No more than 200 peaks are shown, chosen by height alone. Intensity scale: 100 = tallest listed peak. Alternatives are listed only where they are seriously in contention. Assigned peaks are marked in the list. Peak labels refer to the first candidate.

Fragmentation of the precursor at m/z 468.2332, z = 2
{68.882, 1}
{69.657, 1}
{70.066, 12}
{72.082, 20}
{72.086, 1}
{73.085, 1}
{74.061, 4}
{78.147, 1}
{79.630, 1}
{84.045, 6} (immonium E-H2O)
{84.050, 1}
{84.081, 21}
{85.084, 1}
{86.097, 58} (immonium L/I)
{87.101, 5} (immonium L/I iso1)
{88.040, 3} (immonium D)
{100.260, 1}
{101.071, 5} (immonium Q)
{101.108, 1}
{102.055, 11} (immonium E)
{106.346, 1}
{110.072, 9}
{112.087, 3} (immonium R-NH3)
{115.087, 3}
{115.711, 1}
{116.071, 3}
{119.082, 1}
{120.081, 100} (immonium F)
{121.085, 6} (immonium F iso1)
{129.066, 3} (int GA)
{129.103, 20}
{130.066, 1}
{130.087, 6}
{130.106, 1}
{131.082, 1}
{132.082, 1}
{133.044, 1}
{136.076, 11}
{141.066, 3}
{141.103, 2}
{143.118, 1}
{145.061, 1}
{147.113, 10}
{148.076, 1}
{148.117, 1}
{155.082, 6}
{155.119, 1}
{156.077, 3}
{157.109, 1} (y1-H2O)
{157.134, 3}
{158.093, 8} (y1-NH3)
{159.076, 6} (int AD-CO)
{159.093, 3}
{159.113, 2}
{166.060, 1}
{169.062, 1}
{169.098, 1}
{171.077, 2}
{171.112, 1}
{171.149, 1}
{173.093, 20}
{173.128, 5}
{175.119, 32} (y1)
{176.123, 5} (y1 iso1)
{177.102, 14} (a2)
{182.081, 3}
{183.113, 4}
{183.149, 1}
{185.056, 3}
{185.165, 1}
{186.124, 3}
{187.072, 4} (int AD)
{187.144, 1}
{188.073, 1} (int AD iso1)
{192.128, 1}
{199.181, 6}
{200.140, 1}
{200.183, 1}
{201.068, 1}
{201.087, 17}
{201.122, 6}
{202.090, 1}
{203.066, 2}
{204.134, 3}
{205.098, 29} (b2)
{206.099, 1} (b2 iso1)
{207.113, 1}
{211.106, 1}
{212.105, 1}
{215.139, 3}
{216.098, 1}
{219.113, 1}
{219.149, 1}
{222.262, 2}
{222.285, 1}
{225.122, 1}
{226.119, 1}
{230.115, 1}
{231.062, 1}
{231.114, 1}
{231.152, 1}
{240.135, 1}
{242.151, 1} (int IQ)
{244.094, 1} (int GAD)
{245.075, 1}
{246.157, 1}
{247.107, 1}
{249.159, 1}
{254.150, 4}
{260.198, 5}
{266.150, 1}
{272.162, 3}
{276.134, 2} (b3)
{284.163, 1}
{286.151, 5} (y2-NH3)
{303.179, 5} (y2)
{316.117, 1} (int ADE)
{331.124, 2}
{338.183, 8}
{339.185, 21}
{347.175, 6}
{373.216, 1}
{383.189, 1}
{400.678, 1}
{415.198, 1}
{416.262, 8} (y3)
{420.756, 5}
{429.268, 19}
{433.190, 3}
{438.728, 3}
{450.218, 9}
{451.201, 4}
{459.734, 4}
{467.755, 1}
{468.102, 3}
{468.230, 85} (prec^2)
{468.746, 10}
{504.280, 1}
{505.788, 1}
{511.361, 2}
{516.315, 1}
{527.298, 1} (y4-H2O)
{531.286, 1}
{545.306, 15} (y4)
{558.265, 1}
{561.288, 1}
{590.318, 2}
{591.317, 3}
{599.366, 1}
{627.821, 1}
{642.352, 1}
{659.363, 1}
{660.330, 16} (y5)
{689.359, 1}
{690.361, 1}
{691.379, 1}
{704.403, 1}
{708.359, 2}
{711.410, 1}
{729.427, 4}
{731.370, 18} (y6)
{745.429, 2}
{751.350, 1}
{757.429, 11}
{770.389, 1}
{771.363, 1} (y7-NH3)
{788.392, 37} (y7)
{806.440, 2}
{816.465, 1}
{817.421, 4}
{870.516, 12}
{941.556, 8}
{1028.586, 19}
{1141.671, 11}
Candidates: {"FGADEIQR": "99%"}
Theoretical neutral mass: 934.4508 Da
Backbone bonds with an ion: 7 of 7
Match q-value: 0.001
From protein: AP complex subunit beta (SMACR_06034, A0A8S8ZAG0)
Protein positions: 588-595
Neutral mass: 934.452 Da
Order not shown by the fragments: none

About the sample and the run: Species of origin: Sordaria macrospora. The digesting enzyme was trypsin. Data were collected on Q Exactive HF. Peaks come from MaxQuant's processed lists, in which most multiply charged fragments are given as 1+.